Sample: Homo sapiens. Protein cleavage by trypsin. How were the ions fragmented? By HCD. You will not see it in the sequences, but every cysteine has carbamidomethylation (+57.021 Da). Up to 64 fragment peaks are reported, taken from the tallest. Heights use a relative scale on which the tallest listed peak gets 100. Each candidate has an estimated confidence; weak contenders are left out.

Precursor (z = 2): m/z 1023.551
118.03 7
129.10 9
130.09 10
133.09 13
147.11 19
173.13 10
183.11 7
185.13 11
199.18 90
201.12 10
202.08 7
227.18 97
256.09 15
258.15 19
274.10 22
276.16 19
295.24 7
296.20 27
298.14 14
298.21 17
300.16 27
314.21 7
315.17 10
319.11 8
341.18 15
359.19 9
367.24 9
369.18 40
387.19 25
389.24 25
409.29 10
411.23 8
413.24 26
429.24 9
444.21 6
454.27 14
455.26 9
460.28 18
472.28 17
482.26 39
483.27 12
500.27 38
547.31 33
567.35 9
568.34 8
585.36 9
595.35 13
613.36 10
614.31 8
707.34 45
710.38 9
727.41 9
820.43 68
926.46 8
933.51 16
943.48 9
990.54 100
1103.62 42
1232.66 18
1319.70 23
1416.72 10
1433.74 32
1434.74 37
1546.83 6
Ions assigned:
  147.11 y1
  276.16 y2
  389.24 y3
  460.28 y4
  547.31 y5
  707.34 y6
  820.43 y7
  933.51 y8
  990.54 y9
  1103.62 y10
  1232.66 y11
  1319.70 y12
  1433.74 y13
  1546.83 y14
  227.18 b2
  298.21 b3
  413.24 b4
  500.27 b5
  613.36 b6
  727.41 b7
  943.48 b9
  129.10 y1-18
  130.09 y1-17
  258.15 y2-18
  1416.72 y13-17
  482.26 b5-18
  595.35 b6-18
  710.38 b7-17
  926.46 b9-17
  199.18 a2
  472.28 a5
  585.36 a6
  173.13 int. SI-28
  183.11 int. SI-18
  185.13 int. LA
  201.12 int. SI
  202.08 int. NS
  256.09 int. ADS-18
  274.10 int. ADS
  300.16 int. LAD
  315.17 int. SIN
  319.11 int. CSA
  387.19 int. LADS
  444.21 int. INSE
  1434.74 y13 M+1
Best hit: ILADSINSEIGILCSALQ[Deamidated]K (0.99)
PTMs: deamidation on Q18 | Formula: C88H152N22O31S | Calculated monoisotopic mass: 2045.0715 Da | Intensity explained: 82% | From protein: Phenylalanine-4-hydroxylase (PAH, P00439) | Protein's organism: Homo sapiens | Order not shown by the fragments: none